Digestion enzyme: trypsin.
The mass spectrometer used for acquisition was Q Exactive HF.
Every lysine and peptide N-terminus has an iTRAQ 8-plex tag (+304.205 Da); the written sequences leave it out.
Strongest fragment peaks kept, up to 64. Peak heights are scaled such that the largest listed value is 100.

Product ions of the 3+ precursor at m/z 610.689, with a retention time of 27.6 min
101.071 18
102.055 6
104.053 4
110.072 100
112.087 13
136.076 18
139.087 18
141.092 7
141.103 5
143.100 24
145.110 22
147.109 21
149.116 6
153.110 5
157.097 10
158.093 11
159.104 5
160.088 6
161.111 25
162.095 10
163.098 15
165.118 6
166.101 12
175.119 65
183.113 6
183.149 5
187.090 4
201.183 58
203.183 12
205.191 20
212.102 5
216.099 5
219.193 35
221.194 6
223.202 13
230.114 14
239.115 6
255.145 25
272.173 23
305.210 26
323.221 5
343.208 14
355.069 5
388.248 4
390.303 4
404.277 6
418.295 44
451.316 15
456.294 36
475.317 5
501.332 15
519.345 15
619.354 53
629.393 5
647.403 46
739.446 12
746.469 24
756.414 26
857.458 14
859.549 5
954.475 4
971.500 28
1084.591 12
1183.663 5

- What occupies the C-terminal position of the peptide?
  Arginine (R).

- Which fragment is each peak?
  175.119 y1 +R | 272.173 y2 +P | 343.208 y3 +A | 456.294 y4 +L | 619.354 y5 +Y | 756.414 y6 +H | 857.458 y7 +T | 971.500 y8 +N | 1084.591 y9 +L | 1183.663 y10 +V | 418.295 b1 +L | 519.345 b2 +T | 647.403 b3 +Q | 746.469 b4 +V | 859.549 b5 +L | 158.093 y1-NH3 | 255.145 y2-NH3 | 954.475 y8-NH3 | 501.332 b2-H2O | 629.393 b3-H2O | 390.303 a1 | 212.102 internal-TQ-H2O | 216.099 internal-NT | 230.114 internal-TQ | 239.115 internal-TH | 101.071 Q immonium | 110.072 H immonium | 112.087 R-NH3 immonium | 136.076 Y immonium | 305.210 intact tag

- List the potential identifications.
  LTQVLNTHYLAPR
Match probability: 99%

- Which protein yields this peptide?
  SWI/SNF related BAF chromatin remodeling complex subunit ATPase 4 (A0A3Q1FX33), residues 943 to 955 (not unique: other genes encoding it, 2).

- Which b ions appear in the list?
  b1, b2, b3, b4 and b5.

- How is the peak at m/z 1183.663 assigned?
  m/z 1183.663 corresponds to y10, i.e. the last 10 residues (VLNTHYLAPR), charge 1+.